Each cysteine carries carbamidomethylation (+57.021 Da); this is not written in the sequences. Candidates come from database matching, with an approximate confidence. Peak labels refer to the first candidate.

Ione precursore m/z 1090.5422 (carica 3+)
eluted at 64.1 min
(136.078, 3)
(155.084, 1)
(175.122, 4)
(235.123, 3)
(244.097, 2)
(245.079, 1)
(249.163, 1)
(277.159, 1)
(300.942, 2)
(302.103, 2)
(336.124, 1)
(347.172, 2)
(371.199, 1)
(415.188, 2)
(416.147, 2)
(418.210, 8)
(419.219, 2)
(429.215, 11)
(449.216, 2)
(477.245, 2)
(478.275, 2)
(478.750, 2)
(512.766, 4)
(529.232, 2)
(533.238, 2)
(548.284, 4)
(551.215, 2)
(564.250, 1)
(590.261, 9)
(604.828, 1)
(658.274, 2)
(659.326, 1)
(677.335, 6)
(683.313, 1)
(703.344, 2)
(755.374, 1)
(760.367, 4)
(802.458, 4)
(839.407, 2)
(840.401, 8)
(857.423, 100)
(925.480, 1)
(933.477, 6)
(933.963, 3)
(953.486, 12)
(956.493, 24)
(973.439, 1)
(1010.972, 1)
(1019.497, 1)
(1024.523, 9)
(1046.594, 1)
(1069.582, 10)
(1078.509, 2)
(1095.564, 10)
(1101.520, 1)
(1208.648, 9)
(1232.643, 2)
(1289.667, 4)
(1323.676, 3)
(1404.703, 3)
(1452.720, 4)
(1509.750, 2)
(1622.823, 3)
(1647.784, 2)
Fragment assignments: y1 (175.122), y3 (347.172), y4 (418.210), y5 (533.238), y6 (590.261), y7 (703.344), y8 (760.367), y9 (857.423), y9++ (429.215), y10 (956.493), y10++ (478.750), y11 (1069.582), y12 (1232.643), y13 (1289.667), y14 (1404.703), y16 (1647.784), b2 (235.123), b4 (449.216), b5 (564.250), b6 (677.335), b7 (840.401), b8 (953.486), b8++ (477.245), b9 (1024.523), b9++ (512.766), b10 (1095.564), b10++ (548.284), b11 (1208.648), b11++ (604.828), b12 (1323.676), b13 (1452.720), b14 (1509.750), b14++ (755.374), b15 (1622.823), b19++ (1019.497), y9-H2O (839.407), b6-H2O (659.326), b19-NH3++ (1010.972), PG internal (155.084), NE internal (244.097), DE internal (245.079), IY-CO internal (249.163), IY internal (277.159), DEG internal (302.103), DGY internal (336.124), AALD internal (371.199), LDEG internal (415.188), NEDG internal (416.147), immonium Y (136.078)
Leading candidate: HPDVDIYIAALDEGLNEDGYIVPGLGDAGDR
How sure: almost certain
Calculated monoisotopic mass: 3268.5524 Da
Bond coverage: 26 of 30
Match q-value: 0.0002
Protein match: Uracil phosphoribosyltransferase (upp, A0A2X0SG18)
Protein positions: 176-206

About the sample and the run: Conditions of this sample: material: bacterial cells; medium: meat simulation medium; time: exponential growth phase. The enzyme used for digestion was trypsin. For these measurements the instrument was Q Exactive HF-X and fragmentation was done by HCD.